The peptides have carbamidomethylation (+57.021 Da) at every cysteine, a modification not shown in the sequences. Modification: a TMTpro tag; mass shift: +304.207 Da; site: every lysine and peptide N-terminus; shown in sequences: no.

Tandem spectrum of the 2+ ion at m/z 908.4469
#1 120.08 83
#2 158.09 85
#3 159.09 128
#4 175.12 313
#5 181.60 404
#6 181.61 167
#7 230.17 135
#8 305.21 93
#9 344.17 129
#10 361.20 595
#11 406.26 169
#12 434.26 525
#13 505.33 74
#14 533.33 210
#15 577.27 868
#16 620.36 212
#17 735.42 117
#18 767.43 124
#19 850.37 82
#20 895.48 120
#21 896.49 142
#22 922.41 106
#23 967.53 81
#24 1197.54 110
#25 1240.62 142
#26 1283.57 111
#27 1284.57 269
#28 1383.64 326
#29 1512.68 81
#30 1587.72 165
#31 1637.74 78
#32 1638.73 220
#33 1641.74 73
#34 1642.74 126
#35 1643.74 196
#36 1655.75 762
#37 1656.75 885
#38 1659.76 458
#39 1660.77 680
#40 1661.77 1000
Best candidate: EVSFQATGDSEWR
Posterior probability: 99%
Molecular formula: C73[13C]7H119N19[15N]2O27
Calculated mass: 1814.8760 Da
Share of listed intensity explained: 37%
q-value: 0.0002
Source protein: Complement component 1 Q subcomponent-binding protein, mitochondrial (C1qbp, O35658)
Residues: 204-216
Precursor neutral mass: 1814.879 Da
Stretches of unproven order: T7-D9, S10-E11
Assignments: {"175.12": "y1", "361.20": "y2", "577.27": "y4", "850.37": "y7", "1283.57": "y11", "434.26": "b1", "533.33": "b2", "620.36": "b3", "767.43": "b4", "895.48": "b5", "158.09": "y1-NH3", "344.17": "y2-NH3", "406.26": "a1", "505.33": "a2", "120.08": "imm F", "159.09": "imm W", "305.21": "intact tag"}

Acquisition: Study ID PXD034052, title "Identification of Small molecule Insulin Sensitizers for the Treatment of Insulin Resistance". Species sampled: Mus musculus. Reduction, alkylation, SP3 cleanup, trypsin/Lys-C digestion, TMTpro-16plex labelling, pooling, basic pH reverse-phase fractionation (24 fractions, 12 analysed), stage-tip desalting, LC-MS/MS on Orbitrap Eclipse. Conditions of this sample: multiplex: pooled TMTpro-16plex channels of mixed experimental conditions. Proteins were proteolysed with trypsin. Spectra were acquired by HCD fragmentation; the instrument was Orbitrap Eclipse.